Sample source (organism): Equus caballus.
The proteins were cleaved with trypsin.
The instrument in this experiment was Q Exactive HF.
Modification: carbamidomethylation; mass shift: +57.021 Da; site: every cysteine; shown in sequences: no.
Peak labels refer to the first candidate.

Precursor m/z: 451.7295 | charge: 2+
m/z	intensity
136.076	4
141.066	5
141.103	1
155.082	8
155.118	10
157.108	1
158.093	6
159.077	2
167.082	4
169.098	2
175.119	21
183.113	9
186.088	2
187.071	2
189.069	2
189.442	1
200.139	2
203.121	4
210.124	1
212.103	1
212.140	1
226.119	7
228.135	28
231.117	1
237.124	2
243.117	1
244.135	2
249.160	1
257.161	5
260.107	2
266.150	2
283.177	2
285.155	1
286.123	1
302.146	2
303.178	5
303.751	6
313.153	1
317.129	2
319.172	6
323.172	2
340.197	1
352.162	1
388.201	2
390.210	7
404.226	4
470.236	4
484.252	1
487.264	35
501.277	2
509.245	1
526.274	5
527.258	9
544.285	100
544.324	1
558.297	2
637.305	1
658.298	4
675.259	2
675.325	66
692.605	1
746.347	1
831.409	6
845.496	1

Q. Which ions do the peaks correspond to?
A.
175.12	y1 +R
319.17	y3 +GS
390.21	y4 +A
487.26	y5 +P
244.14	y5++
544.29	y6 +G
675.33	y7 +M
831.41	y9 +GV
228.14	b3 +AGV
157.11	y1-H2O
158.09	y1-NH3
302.15	y3-NH3
470.24	y5-NH3
526.27	y6-H2O
527.26	y6-NH3
658.30	y7-NH3
210.12	b3-H2O
200.14	a3
141.10	internal PA-CO
155.08	internal GP
169.10	internal PA
189.07	internal MG
203.12	internal VM-CO
226.12	internal GPA
231.12	internal VM
286.12	internal MGP
313.15	internal PAGS

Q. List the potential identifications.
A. AGVMGPAGSR
ID confidence: 0.99

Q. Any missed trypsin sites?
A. There are none.

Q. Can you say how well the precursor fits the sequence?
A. The calculated m/z equals 451.7293; accordingly, the error equals +0.5 ppm.

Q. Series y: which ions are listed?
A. y1, y3, y4, y5, y6, y7 and y9.